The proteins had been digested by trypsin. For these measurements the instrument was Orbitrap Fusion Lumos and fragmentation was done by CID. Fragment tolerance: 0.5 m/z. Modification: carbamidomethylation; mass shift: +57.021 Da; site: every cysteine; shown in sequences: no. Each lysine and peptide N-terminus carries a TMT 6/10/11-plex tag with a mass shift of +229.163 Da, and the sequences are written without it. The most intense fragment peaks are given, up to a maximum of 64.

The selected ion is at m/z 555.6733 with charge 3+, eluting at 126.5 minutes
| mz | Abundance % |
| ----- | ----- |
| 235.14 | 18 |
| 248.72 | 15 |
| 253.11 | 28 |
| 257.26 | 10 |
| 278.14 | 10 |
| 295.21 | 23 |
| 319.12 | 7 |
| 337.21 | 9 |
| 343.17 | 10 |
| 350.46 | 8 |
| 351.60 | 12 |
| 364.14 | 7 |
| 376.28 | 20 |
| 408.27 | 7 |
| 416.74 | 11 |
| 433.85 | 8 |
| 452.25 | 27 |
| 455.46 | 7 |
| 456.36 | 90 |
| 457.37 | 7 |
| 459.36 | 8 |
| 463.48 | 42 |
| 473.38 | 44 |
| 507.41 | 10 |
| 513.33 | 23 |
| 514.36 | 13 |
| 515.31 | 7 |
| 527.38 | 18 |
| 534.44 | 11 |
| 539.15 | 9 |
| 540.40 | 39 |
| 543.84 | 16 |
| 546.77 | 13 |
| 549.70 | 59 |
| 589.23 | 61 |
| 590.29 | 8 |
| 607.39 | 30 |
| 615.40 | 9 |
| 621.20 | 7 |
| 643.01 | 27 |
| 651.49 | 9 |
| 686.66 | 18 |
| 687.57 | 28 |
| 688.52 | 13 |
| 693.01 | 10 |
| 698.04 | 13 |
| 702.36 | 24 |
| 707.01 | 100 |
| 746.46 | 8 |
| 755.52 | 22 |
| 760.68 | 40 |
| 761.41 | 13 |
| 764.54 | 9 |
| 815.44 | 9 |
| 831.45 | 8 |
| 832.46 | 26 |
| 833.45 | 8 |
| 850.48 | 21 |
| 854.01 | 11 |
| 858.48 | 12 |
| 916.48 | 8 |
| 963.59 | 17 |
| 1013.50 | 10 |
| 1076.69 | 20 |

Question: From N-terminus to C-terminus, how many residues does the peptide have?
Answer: Length: 13 residues.

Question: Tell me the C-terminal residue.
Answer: Histidine (H).

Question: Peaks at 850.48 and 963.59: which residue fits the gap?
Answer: The gap amounts to 113.11; the matching residue is leucine or isoleucine (L/I) at residue mass 113.08.

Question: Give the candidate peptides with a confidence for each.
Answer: LLVPPTLLHAQPH (confident, 99%)

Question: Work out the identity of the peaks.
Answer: {"253.11": "y2", "452.25": "y4", "589.23": "y5", "295.21": "y5++", "702.36": "y6", "351.60": "y6++", "815.44": "y7", "408.27": "y7++", "916.48": "y8", "1013.50": "y9", "507.41": "y9++", "343.17": "b1", "456.36": "b2", "850.48": "b6", "963.59": "b7", "1076.69": "b8", "539.15": "b8++", "607.39": "b9++", "643.01": "b10++", "707.01": "b11++", "755.52": "b12++", "364.14": "y3-NH3", "416.74": "b6-H2O++", "473.38": "b7-H2O++", "698.04": "b11-H2O++", "746.46": "b12-H2O++", "527.38": "a3", "235.14": "y2-H2O or y6+++", "549.70": "p-H2O+++", "457.37": "b2 isotope", "590.29": "y5 isotope"}

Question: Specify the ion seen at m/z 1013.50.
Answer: Identity of m/z 1013.50: y9 - the last 9 residues (PTLLHAQPH), charge 1+.

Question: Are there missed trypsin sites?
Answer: Missed sites: 0.

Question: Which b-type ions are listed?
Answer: b1, b2, b6, b7, b8, b9, b10, b11 and b12.

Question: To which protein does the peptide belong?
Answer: Lysine-specific demethylase RSBN1L (RSBN1L, Q6PCB5), residues 128 to 140.